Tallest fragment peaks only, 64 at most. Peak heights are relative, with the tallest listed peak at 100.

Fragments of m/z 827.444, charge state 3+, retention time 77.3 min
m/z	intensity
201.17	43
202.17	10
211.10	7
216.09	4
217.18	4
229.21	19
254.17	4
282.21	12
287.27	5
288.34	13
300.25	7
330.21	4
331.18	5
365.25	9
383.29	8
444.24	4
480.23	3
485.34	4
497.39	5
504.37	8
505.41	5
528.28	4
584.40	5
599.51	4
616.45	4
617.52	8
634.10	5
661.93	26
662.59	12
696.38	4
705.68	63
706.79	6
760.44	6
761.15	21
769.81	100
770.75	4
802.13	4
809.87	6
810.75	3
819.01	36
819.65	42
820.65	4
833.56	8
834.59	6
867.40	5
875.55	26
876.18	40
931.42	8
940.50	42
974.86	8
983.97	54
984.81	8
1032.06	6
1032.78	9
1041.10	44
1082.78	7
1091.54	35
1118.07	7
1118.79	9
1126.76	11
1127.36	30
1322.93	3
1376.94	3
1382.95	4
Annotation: 288.34 y2, 504.37 y4, 617.52 y5, 833.56 y7, 1322.93 y9, 661.93 y9²⁺, 705.68 y10²⁺, 769.81 y11²⁺, 819.01 y12²⁺, 875.55 y13²⁺, 940.50 y14²⁺, 983.97 y15²⁺, 1091.54 y17²⁺, 1126.76 y18²⁺, 229.21 b2, 300.25 b3, 1032.78 b17²⁺, 760.44 y11-H2O²⁺, 211.10 b2-H2O, 282.21 b3-H2O, 383.29 b4-H2O, 201.17 a2, 974.86 y15-H2O²⁺ or y15-NH3²⁺
Leading candidate: EVATNSELVQSGK[TMTpro]SEISELR, confident, 99%
Mods: a TMTpro tag on K13; Formula: C98[13C]7H179N27[15N]2O39; Calculated monoisotopic mass: 2479.3091 Da; Backbone bonds with an ion: 14 of 19; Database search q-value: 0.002; Measured neutral mass: 2479.310 Da; Order not shown by the fragments: E1-V2, T4-N5, G12-K13, S14-E15, L19-R20

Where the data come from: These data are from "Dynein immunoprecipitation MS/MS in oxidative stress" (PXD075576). Organism(s): Homo sapiens. The digest was prepared with trypsin. Acquisition details: instrument Orbitrap Eclipse, fragmentation HCD. The fragment scans are low resolution (about ±0.5 m/z).